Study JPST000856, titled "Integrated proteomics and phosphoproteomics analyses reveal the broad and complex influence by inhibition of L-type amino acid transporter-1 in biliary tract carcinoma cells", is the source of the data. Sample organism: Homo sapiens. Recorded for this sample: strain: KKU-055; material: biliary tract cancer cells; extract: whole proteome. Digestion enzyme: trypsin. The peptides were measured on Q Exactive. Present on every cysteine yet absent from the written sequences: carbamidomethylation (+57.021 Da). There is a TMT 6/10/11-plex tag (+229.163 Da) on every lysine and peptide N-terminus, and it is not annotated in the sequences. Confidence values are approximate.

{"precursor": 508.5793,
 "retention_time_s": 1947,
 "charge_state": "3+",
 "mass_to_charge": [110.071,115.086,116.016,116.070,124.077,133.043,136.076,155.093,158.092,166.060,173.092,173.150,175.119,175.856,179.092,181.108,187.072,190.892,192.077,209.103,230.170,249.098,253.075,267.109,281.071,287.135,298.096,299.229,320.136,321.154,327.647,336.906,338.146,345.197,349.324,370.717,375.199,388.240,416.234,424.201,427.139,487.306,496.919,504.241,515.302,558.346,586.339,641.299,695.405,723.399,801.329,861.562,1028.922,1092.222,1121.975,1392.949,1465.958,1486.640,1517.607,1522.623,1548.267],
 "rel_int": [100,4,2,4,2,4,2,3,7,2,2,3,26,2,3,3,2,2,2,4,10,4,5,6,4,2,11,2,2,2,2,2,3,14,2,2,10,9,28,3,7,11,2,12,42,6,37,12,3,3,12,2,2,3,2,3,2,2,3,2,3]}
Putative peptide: DAVAHCHEAER
Conf.: high, 99%
Formula: C59[13C]4H99N20[15N]O21S; Theoretical neutral mass: 1522.7150 Da; Mass error: +0.7 ppm; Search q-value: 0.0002; Neutral mass: 1522.716 Da; Order not shown by the fragments: A9-E10
Identified fragments: 110.071 (imm. H), 133.043 (imm. C(cam)), 158.092 (y1-NH3), 175.119 (y1), 181.108 (internal AH-CO), 209.103 (internal AH), 230.170 (whole tag), 249.098 (internal HE-H2O), 267.109 (internal HE), 287.135 (y2-NH3), 298.096 (internal HC), 320.136 (internal HEA-H2O), 321.154 (y5^2+), 338.146 (internal HEA), 345.197 (b1), 375.199 (y3), 388.240 (a2), 416.234 (b2), 427.139 (internal CHE), 487.306 (a3), 504.241 (y4), 515.302 (b3), 558.346 (a4), 586.339 (b4), 641.299 (y5), 695.405 (a5), 723.399 (b5), 801.329 (y6)